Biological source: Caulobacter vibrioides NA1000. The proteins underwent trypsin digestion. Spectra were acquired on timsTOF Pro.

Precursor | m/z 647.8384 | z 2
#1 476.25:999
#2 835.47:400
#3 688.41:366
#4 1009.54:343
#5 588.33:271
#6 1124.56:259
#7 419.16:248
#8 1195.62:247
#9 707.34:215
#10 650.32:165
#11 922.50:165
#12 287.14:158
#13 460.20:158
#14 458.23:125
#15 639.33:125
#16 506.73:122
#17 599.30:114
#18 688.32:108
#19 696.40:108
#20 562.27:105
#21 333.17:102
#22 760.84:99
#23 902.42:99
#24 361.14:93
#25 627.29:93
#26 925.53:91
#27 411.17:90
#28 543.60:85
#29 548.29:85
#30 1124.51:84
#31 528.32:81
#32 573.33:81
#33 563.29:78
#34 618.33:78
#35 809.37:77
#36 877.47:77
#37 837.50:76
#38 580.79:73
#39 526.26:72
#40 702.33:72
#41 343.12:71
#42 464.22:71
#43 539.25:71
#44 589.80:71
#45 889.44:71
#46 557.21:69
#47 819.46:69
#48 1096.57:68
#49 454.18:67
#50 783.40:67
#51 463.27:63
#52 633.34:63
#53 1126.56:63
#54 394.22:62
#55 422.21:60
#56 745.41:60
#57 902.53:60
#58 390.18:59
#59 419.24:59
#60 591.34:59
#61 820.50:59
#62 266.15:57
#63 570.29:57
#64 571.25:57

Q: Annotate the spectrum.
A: 476.25 y(4); 688.41 y(6) +VI; 835.47 y(7) +F; 922.50 y(8) +S; 1009.54 y(9) +S; 1124.56 y(10) +D; 1195.62 y(11) +A; 460.20 b(5); 589.80 y(11)-17^2+; 688.32 b(7)-18; 639.33 p-17^2+

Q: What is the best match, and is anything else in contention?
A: VADSSFVIPTMK
Confidence in the match: secure, 99%
Next best: n/a

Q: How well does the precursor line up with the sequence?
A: The computed m/z is 647.8392; the error is therefore -1.3 ppm.

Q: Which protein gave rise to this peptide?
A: methylmalonate-semialdehyde dehydrogenase (CoA acylating) (CCNA_02357, A0A0H3CA89), residues 487 to 498.